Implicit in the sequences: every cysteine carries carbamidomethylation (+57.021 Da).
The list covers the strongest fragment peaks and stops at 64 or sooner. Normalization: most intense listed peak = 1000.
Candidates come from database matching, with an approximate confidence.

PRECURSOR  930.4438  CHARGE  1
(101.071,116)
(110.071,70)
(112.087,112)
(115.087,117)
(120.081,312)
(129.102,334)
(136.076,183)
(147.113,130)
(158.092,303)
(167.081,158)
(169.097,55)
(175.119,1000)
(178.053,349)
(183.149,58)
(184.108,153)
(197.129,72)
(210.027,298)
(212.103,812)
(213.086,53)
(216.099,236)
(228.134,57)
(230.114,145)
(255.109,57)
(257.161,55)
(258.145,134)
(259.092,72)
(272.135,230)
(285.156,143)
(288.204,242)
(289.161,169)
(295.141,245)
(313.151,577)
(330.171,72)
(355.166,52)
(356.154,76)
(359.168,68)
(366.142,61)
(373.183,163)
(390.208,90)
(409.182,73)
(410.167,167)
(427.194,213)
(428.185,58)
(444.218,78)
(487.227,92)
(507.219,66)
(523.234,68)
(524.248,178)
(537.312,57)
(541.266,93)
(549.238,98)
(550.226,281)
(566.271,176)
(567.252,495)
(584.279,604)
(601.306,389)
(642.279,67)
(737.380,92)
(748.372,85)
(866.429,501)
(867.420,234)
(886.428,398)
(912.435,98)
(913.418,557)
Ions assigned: 175.119 y1; 584.279 y5-NH3; 313.151 PNT internal; 913.418 p-NH3; 601.306 y5; 120.081 Imm-F; 295.141 PNT-H2O internal; 427.194 b4; 289.161 y2; 410.167 b4-NH3; 101.071 Imm-Q; 112.087 Imm-R-NH3; 912.435 p-H2O; 487.227 y4-NH3; 390.208 y3; 748.372 y6; 409.182 b4-H2O; 359.168 FPN internal; 523.234 b5-H2O; 642.279 b6
Hits:
1. [-17.0265]-QAFPNTNR: 99%
Chemical formula: C40H59N13O13
Calculated mass: 929.4355 Da
Matched intensity: 40%
Backbone bonds with an ion: 6 of 7
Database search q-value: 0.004
Neutral mass: 929.437 Da

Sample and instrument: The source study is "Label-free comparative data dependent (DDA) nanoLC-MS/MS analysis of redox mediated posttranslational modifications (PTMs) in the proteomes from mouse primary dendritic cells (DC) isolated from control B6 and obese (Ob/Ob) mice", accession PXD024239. Material from Mus musculus was analysed. The study asks whether obesity and type 2 diabetes-like metabolic conditions increase glycation, glycoxidation and carbonylation of proteins in antigen presenting cells. Dendritic cells were isolated from leptin-deficient Ob/Ob mice and age-matched C57BL/6 controls in biological triplicates, and label-free bottom-up proteomics mapped redox-mediated post-translational modifications. Protein digestion was performed with trypsin. For these measurements the instrument was Q Exactive HF.